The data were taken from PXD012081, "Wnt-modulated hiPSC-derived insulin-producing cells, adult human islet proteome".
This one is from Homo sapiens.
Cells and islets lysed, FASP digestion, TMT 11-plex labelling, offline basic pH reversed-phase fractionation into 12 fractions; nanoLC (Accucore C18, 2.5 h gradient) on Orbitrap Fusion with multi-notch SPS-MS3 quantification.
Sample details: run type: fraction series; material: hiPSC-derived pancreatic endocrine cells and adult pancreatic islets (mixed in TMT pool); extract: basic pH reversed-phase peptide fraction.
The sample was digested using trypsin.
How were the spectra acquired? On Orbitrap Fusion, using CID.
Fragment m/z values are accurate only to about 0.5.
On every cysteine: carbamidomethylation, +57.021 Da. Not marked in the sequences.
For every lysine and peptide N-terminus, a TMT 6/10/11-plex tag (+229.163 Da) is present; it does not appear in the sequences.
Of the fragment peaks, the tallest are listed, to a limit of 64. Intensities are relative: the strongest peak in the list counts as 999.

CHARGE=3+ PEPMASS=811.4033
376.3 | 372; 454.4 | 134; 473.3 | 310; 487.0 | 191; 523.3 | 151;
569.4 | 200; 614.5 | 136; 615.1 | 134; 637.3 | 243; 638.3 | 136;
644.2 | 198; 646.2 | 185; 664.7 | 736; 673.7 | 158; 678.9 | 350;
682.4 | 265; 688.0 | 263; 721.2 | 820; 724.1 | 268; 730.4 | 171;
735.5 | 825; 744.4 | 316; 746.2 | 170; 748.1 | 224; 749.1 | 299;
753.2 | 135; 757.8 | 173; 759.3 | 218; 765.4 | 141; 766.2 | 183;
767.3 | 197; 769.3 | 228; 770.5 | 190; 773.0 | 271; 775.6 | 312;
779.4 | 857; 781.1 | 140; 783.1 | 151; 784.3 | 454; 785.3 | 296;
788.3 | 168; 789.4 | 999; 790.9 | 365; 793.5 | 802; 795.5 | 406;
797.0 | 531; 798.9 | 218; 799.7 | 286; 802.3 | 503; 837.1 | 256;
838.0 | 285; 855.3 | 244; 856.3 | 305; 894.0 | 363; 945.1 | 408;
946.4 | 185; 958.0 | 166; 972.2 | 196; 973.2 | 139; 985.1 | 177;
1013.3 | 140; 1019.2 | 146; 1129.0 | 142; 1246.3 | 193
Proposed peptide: HSAEVAGYQDSIGQ[+0.9840]LENDLR
Match probability: 0.25
Close rivals: another sequence or form, 0.75
Precursor neutral mass: 2431.188 Da
Annotated peaks:
mz,ion
454.4,b2
473.3,y8++
644.2,b10++
646.2,y5
678.9,b11-H2O++
688.0,b11++
735.5,b12-H2O++ or b5-H2O
744.4,b12++
753.2,b5
759.3,y6
773.0,b13++
894.0,b15++